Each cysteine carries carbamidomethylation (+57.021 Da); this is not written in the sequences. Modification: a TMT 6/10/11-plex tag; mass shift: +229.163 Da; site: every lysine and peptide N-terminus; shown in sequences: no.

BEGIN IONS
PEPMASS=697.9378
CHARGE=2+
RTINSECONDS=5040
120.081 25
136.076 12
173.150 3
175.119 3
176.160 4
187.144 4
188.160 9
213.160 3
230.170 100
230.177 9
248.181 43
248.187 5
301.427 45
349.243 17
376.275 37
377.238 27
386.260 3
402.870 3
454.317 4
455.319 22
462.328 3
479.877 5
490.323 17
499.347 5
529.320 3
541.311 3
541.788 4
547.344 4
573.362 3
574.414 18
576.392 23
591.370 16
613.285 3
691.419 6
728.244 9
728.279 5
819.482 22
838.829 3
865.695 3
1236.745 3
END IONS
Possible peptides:
- FLTIDSIK, 99%
Modifications: only the fixed ones | Monoisotopic mass: 1393.8586 Da | Mass error: +1.7 ppm | Bond coverage: 6 of 7 | Source protein: Arf-GAP with Rho-GAP domain, ANK repeat and PH domain-containing protein 2 (Arap2, E9QP44) | Species: Mus musculus | Observed mass: 1393.861 Da | Residues whose order the peaks leave open: S6-I7
Peak labels: y1 (376.275), y3 (576.392), y4 (691.419), b1 (377.238), b2 (490.323), b3 (591.370), b5 (819.482), b3-H2O (573.362), a1 (349.243), a2 (462.328), Imm-F (120.081), tag ion (230.170)

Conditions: Biological source: Mus musculus. The sample: run type: fraction series; material: hippocampus; time: 12 months of age; extract: RIPA-insoluble fraction (8 M urea, 2% SDS); tmt mix: wild type and N40K transgenic; fraction: 33. The digest was prepared with trypsin. Precursors were fragmented using HCD; instrument: Q Exactive HF.